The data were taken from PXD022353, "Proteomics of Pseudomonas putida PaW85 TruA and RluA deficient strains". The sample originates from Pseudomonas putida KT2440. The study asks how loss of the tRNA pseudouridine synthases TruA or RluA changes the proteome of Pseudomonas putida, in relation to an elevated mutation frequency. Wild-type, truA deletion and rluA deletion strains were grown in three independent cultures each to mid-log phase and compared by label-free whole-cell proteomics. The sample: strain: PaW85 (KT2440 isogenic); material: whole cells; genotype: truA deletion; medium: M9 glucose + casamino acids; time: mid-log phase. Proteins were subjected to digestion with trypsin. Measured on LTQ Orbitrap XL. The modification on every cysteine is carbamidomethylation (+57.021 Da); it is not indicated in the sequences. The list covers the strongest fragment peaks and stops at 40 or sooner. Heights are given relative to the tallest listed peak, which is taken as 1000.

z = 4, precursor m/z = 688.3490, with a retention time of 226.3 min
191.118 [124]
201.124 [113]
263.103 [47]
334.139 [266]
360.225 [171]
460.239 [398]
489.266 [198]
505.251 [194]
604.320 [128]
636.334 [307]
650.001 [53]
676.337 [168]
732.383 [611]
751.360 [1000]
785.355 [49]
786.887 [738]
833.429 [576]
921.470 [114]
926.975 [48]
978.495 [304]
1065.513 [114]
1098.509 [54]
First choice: AFDFEIKDHVALGEISGGLDFEAAAK
Confidence: fairly confident
Next best: n/a
PTMs: none
Theoretical neutral mass: 2749.3599 Da
Precursor error: +2.5 ppm
Explained intensity: 61%
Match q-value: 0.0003
Neutral mass: 2749.367 Da
Order not fixed by the main ion series: A1-D3, F4-E14, G18-L19, A23-K26
Identified fragments:
360.23 → y4
489.27 → y5
636.33 → y6
751.36 → y7
921.47 → y9
978.50 → y10
1065.51 → y11
334.14 → b3
786.89 → b14^2
201.12 → y2-NH3
191.12 → a2
263.10 → int FD